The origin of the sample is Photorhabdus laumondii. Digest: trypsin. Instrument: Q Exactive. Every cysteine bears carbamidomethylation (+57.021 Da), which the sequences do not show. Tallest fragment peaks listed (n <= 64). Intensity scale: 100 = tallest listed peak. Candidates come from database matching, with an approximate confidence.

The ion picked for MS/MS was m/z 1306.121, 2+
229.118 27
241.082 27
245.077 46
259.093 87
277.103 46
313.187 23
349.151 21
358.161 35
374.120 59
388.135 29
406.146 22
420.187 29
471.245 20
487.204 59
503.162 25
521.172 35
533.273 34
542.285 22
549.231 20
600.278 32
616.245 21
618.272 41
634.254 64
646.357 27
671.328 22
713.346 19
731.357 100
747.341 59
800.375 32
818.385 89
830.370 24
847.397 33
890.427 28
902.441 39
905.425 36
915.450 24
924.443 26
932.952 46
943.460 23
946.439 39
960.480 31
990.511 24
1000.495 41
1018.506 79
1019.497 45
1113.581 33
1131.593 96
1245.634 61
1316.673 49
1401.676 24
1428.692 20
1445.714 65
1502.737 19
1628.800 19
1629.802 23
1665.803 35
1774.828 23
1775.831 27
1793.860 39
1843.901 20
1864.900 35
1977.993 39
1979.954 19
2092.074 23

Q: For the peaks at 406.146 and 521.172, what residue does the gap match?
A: The two peaks differ by 115.026; this matches aspartate (D), residue mass 115.027.

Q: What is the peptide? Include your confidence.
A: ASDKSELSSLLNAEGYQALLDEEE
Probability: 99%
Other contenders: none found

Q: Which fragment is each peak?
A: {"229.12": "int. LD", "245.08": "int. DE", "259.09": "y2-18", "277.10": "y2", "313.19": "int. QAL", "349.15": "int. GYQ", "358.16": "int. LDE", "374.12": "int. DEE", "388.14": "y3-18", "406.15": "y3", "420.19": "int. GYQA", "471.25": "int. LLDE", "487.20": "int. LDEE", "503.16": "y4-18", "521.17": "y4", "616.25": "y5-18", "618.27": "b6", "634.25": "y5", "713.35": "b7-18", "731.36": "b7", "747.34": "y6", "800.38": "b8-18", "818.39": "b8", "905.43": "b9", "924.44": "b18-17^2+", "932.95": "b18^2+", "946.44": "y8", "990.51": "a10", "1000.50": "b10-18", "1018.51": "b10", "1019.50": "b10 13C", "1113.58": "b11-18", "1131.59": "b11", "1245.63": "b12", "1316.67": "b13", "1428.69": "b14-17", "1445.71": "b14", "1502.74": "b15", "1665.80": "b16", "1775.83": "b17-18", "1793.86": "b17", "1864.90": "b18", "1977.99": "b19"}

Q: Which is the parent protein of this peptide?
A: Glycine cleavage system H protein (gcvH, Q7N198), residues 107 to 130.

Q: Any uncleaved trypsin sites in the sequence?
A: 1 (after K4).

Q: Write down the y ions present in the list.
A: y2, y3, y4, y5, y6 and y8.

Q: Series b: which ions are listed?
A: b6, b7, b8, b9, b10, b11, b12, b13, b14, b15, b16, b17, b18 and b19.